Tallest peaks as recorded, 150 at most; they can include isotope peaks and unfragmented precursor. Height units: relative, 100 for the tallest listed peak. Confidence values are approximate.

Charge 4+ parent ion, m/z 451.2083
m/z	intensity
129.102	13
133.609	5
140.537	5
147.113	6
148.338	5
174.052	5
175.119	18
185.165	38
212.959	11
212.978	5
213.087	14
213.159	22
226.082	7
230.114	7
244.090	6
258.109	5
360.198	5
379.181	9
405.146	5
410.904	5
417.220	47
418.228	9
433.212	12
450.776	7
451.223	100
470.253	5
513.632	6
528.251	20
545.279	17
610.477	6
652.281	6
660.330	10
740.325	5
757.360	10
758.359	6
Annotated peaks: y1 +R at 175.119 | y3 +GQ at 360.198 | y4 +G at 417.220 | y5 +Q at 545.279 | y7 +PD at 757.360 | y7^2 at 379.181 | b2 +LV at 213.159 | y5-NH3 at 528.251 | y7-NH3 at 740.325 | a2 at 185.165 | internal PD at 213.087 | internal NE-H2O at 226.082 | internal NE at 244.090 | internal AGE at 258.109 | internal AGEM(ox) at 405.146 | y4 13C at 418.228 | y7 13C at 758.359
Best candidate: LVAGEM(ox)GQNEPDQGGQR - 0.90
Formula: C71H116N24O29S
Calculated monoisotopic mass: 1800.8061 Da
Precursor error: -1.1 ppm
Intensity explained: 53%
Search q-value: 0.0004
Taxon: Bos taurus

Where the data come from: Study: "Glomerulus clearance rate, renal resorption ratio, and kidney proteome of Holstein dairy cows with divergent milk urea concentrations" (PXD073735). The sample was obtained from Bos taurus. The proteins underwent trypsin digestion. Instrument: Q Exactive HF.